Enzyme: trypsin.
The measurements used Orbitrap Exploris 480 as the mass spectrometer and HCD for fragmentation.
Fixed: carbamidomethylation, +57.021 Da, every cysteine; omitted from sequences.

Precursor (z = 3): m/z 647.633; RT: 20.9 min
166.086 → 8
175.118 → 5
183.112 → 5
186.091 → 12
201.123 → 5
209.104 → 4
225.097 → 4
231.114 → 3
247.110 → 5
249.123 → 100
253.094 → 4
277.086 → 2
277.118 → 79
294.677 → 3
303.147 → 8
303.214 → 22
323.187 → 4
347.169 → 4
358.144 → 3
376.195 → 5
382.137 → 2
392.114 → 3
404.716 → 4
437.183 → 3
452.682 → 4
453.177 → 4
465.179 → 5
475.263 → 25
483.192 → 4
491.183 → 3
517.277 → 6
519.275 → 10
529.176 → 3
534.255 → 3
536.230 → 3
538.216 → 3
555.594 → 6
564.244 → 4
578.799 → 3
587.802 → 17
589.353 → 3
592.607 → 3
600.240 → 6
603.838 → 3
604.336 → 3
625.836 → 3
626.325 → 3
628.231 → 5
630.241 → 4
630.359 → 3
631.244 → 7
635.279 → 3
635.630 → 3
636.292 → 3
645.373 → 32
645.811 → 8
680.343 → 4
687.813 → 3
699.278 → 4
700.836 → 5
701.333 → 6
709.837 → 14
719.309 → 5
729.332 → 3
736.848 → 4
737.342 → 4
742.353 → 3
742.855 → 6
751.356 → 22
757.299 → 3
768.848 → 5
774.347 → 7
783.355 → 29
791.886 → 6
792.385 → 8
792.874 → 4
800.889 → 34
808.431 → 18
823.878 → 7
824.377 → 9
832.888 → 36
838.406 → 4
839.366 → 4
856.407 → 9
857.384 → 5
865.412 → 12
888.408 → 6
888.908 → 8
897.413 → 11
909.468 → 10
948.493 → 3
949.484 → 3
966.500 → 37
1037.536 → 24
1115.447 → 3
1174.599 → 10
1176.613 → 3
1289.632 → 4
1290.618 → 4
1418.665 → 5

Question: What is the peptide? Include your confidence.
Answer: FEVM[Oxidation]EDHAGTYGLGDRK
ID confidence: 0.99

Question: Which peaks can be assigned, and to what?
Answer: 209.104 int(HA), 225.097 int(DH-CO), 247.110 int(VM[Oxidation]), 249.123 a2, 253.094 int(DH), 277.086 int(M[Oxidation]E), 277.118 b2, 294.677 y5 2+, 303.214 y2, 323.187 y6 2+, 382.137 int(EDH), 392.114 int(M[Oxidation]ED), 404.716 y7 2+, 452.682 b7 2+, 475.263 y4, 491.183 int(VM[Oxidation]ED), 519.275 y10 2+, 555.594 y15 3+, 578.799 y11-H2O 2+, 587.802 y11 2+, 645.373 y6, 700.836 y13-H2O 2+, 701.333 y13-H2O 2+ 13C, 709.837 y13 2+, 751.356 y14-CH4SO 2+, 774.347 y14-H2O 2+, 783.355 y14 2+, 800.889 y15-CH4SO 2+, 808.431 y7, 823.878 y15-H2O 2+, 824.377 y15-NH3 2+, 832.888 y15 2+, 865.412 y16-CH4SO 2+, 888.408 y16-H2O 2+, 888.908 y16-H2O 2+ 13C, 897.413 y16 2+, 948.493 y9-H2O, 949.484 y9-NH3, 966.500 y9, 1037.536 y10, 1115.447 b10-H2O, 1174.599 y11, 1289.632 y12, 1418.665 y13